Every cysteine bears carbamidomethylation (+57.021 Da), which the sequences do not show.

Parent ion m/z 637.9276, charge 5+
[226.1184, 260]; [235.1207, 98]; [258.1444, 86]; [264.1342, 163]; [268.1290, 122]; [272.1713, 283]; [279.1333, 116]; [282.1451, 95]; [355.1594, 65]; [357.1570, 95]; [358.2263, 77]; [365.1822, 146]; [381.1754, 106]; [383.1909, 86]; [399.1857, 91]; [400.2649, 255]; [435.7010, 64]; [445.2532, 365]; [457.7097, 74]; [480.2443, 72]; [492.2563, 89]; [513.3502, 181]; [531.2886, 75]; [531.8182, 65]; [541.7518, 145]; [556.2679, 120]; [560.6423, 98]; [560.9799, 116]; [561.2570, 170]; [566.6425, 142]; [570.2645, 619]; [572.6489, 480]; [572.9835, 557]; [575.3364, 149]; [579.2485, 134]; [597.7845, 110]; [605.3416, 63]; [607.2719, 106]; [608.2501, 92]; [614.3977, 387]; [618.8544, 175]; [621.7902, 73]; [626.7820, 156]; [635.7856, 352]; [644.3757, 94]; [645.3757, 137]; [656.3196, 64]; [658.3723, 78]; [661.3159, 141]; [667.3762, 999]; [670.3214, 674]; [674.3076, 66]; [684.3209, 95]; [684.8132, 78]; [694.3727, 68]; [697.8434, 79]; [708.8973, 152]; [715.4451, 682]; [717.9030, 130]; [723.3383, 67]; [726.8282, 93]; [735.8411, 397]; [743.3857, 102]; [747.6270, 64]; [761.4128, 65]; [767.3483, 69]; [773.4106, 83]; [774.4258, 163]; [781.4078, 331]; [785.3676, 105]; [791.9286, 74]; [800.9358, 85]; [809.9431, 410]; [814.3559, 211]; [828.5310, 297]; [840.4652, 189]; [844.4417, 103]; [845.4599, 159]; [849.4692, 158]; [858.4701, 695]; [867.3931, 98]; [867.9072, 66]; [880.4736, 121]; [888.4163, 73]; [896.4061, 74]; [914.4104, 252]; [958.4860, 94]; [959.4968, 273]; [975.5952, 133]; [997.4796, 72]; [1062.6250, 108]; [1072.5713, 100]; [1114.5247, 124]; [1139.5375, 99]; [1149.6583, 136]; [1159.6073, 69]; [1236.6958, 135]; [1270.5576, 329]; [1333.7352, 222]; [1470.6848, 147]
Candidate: SIGPAESHPHTPQMPPSTPSSSFLTTLKPR (99%)
Molecular formula: C140H221N39O44S
Matched intensity: 57%
Bonds covered: 18 of 29
Protein match: Gamma-interferon-inducible protein 16 (IFI16, Q16666)
Location: 530-559
Species: Homo sapiens
Observed mass: 3184.602 Da
Residues the ladder does not order: S1-G3, P4-T11, P12-Q13, P29-R30
Peak assignments: 272.17 (y2+), 400.26 (y3+), 513.35 (y4+), 614.40 (y5+), 715.45 (y6+), 358.23 (y6++), 828.53 (y7+), 975.60 (y8+), 1062.63 (y9+), 531.82 (y9++), 1149.66 (y10+), 575.34 (y10++), 1236.70 (y11+), 618.85 (y11++), 1333.74 (y12+), 667.38 (y12++), 445.25 (y12+++), 717.90 (y13++), 761.41 (y14++), 809.94 (y15++), 858.47 (y16++), 572.65 (y16+++), 258.14 (b3+), 1114.52 (b11+), 670.32 (b13++), 1470.68 (b14+), 735.84 (b14++), 658.37 (y12-H2O++), 708.90 (y13-H2O++), 800.94 (y15-H2O++), 849.47 (y16-H2O++), 661.32 (b13-H2O++), 867.91 (b17-NH3++), 226.12 (internal-PQ), 235.12 (internal-HP), 264.13 (internal-PPS-H2O), 282.15 (internal-PPS), 355.16 (internal-GPAE), 357.16 (internal-PQM), 383.19 (internal-PPST), 480.24 (internal-PPSTP), 572.98 (y16+++ isotope)

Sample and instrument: Sample species: Homo sapiens. Conditions of this sample: material: peripheral blood mononuclear cell nuclear extract; treatment: none (nuclear proteome); extract: nuclear extract, FASP digest; method: label-free, SAX fractionation; fraction: SAX pH 11. Peptide fragmentation: HCD.